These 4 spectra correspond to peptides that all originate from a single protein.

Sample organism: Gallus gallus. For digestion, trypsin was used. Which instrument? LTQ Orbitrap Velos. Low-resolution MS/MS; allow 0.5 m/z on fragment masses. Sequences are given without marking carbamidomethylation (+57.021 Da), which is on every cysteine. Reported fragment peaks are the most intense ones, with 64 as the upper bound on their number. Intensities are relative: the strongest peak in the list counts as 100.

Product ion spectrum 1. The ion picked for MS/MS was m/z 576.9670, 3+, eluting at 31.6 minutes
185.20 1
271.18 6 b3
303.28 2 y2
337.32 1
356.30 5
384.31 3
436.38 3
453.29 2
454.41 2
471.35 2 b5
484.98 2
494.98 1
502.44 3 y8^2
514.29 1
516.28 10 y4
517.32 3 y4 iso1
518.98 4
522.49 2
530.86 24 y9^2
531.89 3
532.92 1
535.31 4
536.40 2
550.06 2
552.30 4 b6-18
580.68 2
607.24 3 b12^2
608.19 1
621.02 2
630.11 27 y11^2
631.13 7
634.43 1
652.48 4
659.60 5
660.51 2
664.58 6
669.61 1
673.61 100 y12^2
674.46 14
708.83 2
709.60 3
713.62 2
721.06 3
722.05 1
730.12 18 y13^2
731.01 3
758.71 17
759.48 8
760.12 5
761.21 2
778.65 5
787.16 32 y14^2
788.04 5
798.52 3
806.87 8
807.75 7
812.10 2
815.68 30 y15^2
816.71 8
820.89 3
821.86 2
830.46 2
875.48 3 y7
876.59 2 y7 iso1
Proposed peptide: VGNLSVVGKDEDNVQR
Est. probability: 0.99
Lower-ranked matches: none

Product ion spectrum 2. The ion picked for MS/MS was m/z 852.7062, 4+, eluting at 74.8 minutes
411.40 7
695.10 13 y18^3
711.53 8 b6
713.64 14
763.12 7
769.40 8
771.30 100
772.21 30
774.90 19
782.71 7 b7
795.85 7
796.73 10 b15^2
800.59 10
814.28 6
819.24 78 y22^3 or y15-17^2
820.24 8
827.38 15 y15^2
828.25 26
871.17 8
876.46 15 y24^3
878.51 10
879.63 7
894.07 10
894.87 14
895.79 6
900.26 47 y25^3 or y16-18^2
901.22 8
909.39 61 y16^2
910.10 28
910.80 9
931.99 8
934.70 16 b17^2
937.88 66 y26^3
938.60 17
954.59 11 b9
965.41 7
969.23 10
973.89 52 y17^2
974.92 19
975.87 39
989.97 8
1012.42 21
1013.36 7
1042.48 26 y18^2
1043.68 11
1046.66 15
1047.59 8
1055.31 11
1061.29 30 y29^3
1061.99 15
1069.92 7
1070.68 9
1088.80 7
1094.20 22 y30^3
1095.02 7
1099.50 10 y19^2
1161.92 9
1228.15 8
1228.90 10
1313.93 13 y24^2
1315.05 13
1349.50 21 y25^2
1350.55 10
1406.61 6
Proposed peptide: KVEQLIAGDGSLNHEYLPILGLPEFRANASR
Est. probability: 0.99
Lower-ranked matches: none

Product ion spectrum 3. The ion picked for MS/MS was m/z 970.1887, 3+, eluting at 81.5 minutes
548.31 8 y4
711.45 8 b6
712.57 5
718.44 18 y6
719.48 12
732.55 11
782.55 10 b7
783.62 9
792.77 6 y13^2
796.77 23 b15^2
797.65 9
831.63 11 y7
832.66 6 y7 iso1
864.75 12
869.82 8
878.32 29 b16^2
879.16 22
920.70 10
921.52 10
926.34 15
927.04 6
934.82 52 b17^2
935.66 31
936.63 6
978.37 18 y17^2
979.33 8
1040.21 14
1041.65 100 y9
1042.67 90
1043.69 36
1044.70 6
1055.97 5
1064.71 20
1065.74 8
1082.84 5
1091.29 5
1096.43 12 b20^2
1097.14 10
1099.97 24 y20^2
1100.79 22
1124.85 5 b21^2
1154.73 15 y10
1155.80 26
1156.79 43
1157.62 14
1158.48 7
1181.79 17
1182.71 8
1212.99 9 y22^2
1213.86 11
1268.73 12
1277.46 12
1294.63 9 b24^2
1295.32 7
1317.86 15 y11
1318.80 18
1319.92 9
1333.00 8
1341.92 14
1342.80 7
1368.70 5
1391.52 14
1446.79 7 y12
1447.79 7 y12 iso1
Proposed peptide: KVEQLIAGDGSLNHEYLPILGLPEFR
Est. probability: 0.99
Lower-ranked matches: none

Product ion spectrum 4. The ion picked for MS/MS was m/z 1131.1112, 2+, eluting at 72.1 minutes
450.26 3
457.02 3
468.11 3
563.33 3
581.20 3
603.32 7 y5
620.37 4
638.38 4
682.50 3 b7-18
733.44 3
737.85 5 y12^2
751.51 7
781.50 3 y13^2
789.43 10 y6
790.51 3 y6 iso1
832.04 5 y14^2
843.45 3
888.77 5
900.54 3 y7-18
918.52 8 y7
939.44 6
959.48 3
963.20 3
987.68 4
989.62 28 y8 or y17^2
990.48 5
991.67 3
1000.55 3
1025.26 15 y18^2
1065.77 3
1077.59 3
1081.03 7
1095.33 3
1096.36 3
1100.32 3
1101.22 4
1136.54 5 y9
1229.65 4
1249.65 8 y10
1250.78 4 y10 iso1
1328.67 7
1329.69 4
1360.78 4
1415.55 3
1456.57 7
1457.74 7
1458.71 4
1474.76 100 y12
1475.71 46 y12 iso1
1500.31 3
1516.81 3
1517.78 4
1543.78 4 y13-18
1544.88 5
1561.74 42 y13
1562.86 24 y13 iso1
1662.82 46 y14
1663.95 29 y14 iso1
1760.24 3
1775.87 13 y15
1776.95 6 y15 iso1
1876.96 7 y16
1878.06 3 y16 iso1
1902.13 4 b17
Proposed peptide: IVATTLTSPQLFAEWKDNVK
Est. probability: 0.99
Lower-ranked matches: none

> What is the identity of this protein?
Aspartate aminotransferase, cytoplasmic (GOT1, P00504).

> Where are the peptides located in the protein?
KVEQLIAGDGSLNHEYLPILGLPEFR (55-80), KVEQLIAGDGSLNHEYLPILGLPEFRANASR (55-85), VGNLSVVGKDEDNVQR (267-282), IVATTLTSPQLFAEWKDNVK (305-324).

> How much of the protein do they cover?
67 of 412 residues covered (16%).